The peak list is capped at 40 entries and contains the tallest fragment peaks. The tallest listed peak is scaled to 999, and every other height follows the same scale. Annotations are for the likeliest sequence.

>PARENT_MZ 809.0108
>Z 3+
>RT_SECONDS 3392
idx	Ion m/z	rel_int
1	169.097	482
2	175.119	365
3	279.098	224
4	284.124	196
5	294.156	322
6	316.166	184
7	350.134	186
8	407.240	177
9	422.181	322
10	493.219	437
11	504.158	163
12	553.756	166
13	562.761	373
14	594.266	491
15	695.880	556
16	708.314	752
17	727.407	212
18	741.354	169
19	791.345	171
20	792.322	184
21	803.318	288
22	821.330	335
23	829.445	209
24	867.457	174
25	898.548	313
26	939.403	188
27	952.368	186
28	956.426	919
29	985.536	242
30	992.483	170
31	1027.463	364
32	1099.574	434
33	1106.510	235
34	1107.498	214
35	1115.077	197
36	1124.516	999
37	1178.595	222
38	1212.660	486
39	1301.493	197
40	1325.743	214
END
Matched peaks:
ion	m/z
y_10	1124.52
y_8	956.43
y_6	708.31
y_5	594.27
PA internal	169.10
y_4	493.22
y_10++	562.76
y_1	175.12
y_9	1027.46
b_8	821.33
y_3	422.18
y_10-H2O	1106.51
YD internal	279.10
y_10-NH3	1107.50
b_12	1301.49
DPA internal	284.12
y_8-NH3	939.40
b_9	952.37
AYD internal	350.13
PAF internal	316.17
y_7-H2O	791.35
y_10-H2O++	553.76
b_5	504.16
Candidate: TGDDDFGLMAYDPAFTNTASC[Carbamidomethyl]R (very strong, 99%)
Mods: carbamidomethylation on C21; Molecular formula: C102H149N27O38S2; Mass error: +4.4 ppm; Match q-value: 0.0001; Source protein: Citrate synthase (gltA, Q0RUE9); Species: Frankia alni; Observed mass: 2424.011 Da; Order not shown by the fragments: T1-D5, F6-L8, A10-D12, F15-T16, S20-C21

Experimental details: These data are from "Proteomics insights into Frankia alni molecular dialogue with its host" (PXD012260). This sample is of Frankia alni ACN14a origin. The digesting enzyme was trypsin. Mass spectrometer: Q Exactive.